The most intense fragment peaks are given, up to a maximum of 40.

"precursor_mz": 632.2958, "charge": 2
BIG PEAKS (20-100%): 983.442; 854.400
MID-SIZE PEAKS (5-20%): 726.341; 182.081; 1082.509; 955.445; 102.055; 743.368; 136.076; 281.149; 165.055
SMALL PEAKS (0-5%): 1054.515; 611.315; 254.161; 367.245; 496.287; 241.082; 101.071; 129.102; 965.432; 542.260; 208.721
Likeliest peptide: RPIEDDQEVY
Probability: 99%
Modified residues: none
Elemental formula: C54H82N14O21
Precursor error: -0.7 ppm
Explained intensity: 92%
Backbone bonds with an ion: 8 of 9
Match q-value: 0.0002
Organism: Homo sapiens
Residues whose order the peaks leave open: R1-P2
Labelled peaks: 101.071 = immonium Q, 102.055 = immonium E, 136.076 = immonium Y, 182.081 = y1, 254.161 = b2, 281.149 = y2, 367.245 = b3, 496.287 = b4, 611.315 = b5, 726.341 = b6, 854.400 = b7, 955.445 = a8, 965.432 = b8-18, 983.442 = b8, 1054.515 = a9, 1082.509 = b9

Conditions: The material is from Homo sapiens. The sample: material: lung tumor tissue; clinical group: non-small cell lung carcinoma; extract: MHC class I immunoprecipitation (W6/32), eluted peptides. The workflow contained no protease digestion step. The peptides were measured on orbitrap.